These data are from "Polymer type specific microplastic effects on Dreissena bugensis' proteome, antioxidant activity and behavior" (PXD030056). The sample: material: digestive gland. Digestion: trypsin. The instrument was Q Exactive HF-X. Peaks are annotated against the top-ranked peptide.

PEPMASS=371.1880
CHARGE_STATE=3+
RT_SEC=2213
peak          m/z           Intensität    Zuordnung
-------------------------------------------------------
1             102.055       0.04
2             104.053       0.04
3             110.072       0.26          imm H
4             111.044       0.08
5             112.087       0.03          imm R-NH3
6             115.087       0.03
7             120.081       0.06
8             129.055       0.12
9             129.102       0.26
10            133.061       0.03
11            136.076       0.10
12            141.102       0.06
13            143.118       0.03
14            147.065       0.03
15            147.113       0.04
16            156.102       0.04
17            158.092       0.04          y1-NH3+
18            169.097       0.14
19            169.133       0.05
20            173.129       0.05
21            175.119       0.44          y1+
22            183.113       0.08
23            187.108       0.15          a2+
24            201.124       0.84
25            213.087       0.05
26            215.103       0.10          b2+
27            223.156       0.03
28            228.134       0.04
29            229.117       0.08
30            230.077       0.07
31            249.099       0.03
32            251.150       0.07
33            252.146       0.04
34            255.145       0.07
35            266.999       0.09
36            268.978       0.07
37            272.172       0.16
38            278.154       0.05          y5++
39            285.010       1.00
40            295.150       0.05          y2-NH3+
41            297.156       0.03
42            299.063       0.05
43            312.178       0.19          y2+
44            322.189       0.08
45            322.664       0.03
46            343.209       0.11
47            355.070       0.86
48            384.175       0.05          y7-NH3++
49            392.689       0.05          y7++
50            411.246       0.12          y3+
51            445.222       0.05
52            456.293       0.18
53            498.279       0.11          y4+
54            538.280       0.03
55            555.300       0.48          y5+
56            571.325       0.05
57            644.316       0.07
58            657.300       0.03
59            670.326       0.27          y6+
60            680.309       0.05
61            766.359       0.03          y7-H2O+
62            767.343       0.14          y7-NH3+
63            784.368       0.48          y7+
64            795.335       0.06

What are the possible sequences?
VDINDGSVHR, 99%